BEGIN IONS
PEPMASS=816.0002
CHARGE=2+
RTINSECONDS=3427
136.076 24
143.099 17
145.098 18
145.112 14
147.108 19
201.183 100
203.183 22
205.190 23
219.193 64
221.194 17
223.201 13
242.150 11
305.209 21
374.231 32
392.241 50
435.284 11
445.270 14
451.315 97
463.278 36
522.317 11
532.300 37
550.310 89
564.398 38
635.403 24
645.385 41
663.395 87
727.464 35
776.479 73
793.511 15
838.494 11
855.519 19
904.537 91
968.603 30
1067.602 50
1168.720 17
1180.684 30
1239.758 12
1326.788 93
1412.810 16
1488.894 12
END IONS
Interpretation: [iTRAQ8plex]-SASILQYLK[iTRAQ8plex] [99%]
PTMs: an iTRAQ 8-plex tag on the N-terminus and an iTRAQ 8-plex tag on K9
Molecular formula: C61[13C]14H127N17[15N]2O20
Monoisotopic mass: 1629.9915 Da
Precursor error: -3.5 ppm
Intensity explained: 67%
Bonds covered: 8 of 8
Protein: Coagulation factor IX (F9, P00741)
Fragment ions:
immonium Y	136.08
int LQ	242.15
tag ion	305.21
b_1	392.24
a_2	435.28
b_2-H2O	445.27
y_1	451.32
b_2	463.28
a_3	522.32
b_3-H2O	532.30
b_3	550.31
y_2	564.40
a_4	635.40
b_4-H2O	645.39
b_4	663.40
y_3	727.46
b_5	776.48
y_4-NH3	838.49
y_4	855.52
b_6	904.54
y_5	968.60
b_7	1067.60
y_7	1168.72
b_8	1180.68
y_8	1239.76

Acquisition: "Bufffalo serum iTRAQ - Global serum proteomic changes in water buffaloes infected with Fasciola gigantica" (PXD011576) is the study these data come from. Source organism: Bos taurus. The study examines how infection with the liver fluke Fasciola gigantica changes the serum proteome of water buffaloes, in search of diagnostic biomarkers. Infected and mock-infected buffaloes were sampled at 3, 42 and 70 days post-infection, and pooled serum samples were compared by iTRAQ 8-plex labelling. Selected proteins were then validated by PRM. Conditions of this sample: material: serum; extract: abundant protein depletion (ProteoMiner), tryptic peptides. Digestion: trypsin. The instrument in this experiment was LTQ Orbitrap; ions were fragmented by HCD.